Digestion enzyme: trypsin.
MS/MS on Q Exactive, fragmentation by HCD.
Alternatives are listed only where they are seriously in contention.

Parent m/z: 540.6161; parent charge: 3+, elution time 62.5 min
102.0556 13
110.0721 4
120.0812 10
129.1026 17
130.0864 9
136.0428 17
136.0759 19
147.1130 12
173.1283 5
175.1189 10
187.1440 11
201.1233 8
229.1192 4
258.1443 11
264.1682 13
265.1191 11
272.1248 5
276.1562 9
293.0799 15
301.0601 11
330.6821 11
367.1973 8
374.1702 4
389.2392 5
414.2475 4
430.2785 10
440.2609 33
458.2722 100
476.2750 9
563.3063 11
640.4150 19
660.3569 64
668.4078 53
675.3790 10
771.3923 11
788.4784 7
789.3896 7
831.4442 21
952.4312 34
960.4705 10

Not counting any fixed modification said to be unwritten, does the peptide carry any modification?
Yes, as follows: dioxidation on M7.

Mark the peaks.
* 147.1130 = y1
* 276.1562 = y2
* 389.2392 = y3
* 476.2750 = y4
* 563.3063 = y5
* 660.3569 = y6
* 330.6821 = y6^2
* 789.3896 = y7
* 952.4312 = y8
* 458.2722 = b4
* 668.4078 = b6
* 831.4442 = b7
* 960.4705 = b8
* 129.1026 = y1-H2O
* 130.0864 = y1-NH3
* 258.1443 = y2-H2O
* 771.3923 = y7-H2O
* 440.2609 = b4-H2O
* 430.2785 = a4
* 640.4150 = a6
* 173.1283 = int SI-CO
* 201.1233 = int SI
* 272.1248 = int PSS
* 293.0799 = int M[Dioxidation]E
* 102.0556 = immonium E

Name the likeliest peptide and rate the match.
RITSPLM[Dioxidation]EPSSIEK
Conf.: 90%
Close rivals: none in contention

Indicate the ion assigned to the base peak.
The annotation at m/z 458.2722 is b4, which stands for the first 4 residues (RITS), charge 1+.

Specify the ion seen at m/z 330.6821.
Ion: y6^2. m/z: 330.6821. Corresponds to the last 6 residues (PSSIEK), charge 2+.

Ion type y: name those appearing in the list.
y1, y2, y3, y4, y5, y6, y7 and y8.

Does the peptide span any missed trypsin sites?
The peptide has 1, after R1.